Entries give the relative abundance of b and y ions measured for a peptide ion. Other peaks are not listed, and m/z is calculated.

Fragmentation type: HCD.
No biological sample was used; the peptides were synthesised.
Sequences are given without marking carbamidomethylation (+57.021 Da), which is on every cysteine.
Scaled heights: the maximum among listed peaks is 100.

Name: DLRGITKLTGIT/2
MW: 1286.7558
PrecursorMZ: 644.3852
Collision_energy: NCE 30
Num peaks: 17
120.066 23 y1
229.118 22 b2
233.150 12 y2
290.171 3 y3
385.219 10 b3
391.219 11 y4
392.737 4 b7++
449.279 16 b8++
499.803 31 b9++
528.314 45 b10++
530.330 4 y10++
555.325 30 b5
584.856 74 b11++
586.872 100 y11++
656.373 32 b6
784.468 34 b7
897.552 38 b8

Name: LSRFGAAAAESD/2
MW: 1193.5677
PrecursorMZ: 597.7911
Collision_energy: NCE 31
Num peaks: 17
134.045 29 y1
201.123 6 b2
221.077 100 y2
350.119 6 y3
357.224 6 b3
387.716 21 b8++
421.157 5 y4
423.235 15 b9++
487.756 9 b10++
531.272 5 b11++
561.314 4 b5
632.352 13 b6
703.389 30 b7
774.426 71 b8
845.463 80 b9
974.505 83 b10
1081.491 4 y11

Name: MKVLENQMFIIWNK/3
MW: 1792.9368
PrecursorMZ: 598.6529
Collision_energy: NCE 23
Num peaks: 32
147.113 3 y1
260.143 6 b2
261.156 13 y2
280.663 5 y4++
337.205 9 y5++
358.194 3 b6++
359.211 2 b3
410.739 14 y6++
422.223 35 b7++
447.235 32 y3
472.295 6 b4
476.260 6 y7++
487.744 15 b8++
540.289 2 y8++
560.319 65 y4
561.278 13 b9++
597.310 4 y9++
601.338 8 b5
617.820 9 b10++
661.832 2 y10++
673.403 72 y5
715.381 4 b6
767.908 5 y12++
820.472 100 y6
831.955 6 y13++
843.439 42 b7
951.512 25 y7
974.480 26 b8
1121.548 18 b9
1234.632 8 b10
1322.656 1 y10
1347.716 2 b11

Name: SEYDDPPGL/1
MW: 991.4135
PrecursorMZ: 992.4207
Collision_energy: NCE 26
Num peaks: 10
217.082 1 b2
286.176 6 y3
383.229 100 y4
495.172 2 b4
498.256 6 y5
610.199 2 b5
707.252 6 b6
776.346 2 y7
804.305 2 b7
861.326 3 b8

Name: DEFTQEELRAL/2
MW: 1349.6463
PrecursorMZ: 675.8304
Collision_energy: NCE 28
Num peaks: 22
132.102 4 y1
203.139 8 y2
245.077 100 b2
359.240 35 y3
392.145 26 b3
429.738 6 y7++
472.324 31 y4
480.261 7 y8++
493.193 17 b4
553.796 10 y9++
574.765 6 b9++
601.367 36 y5
610.283 2 b10++
621.251 2 b5
730.409 69 y6
750.294 4 b6
858.468 61 y7
879.337 2 b7
959.516 72 y8
1106.584 25 y9
1148.522 6 b9
1219.559 3 b10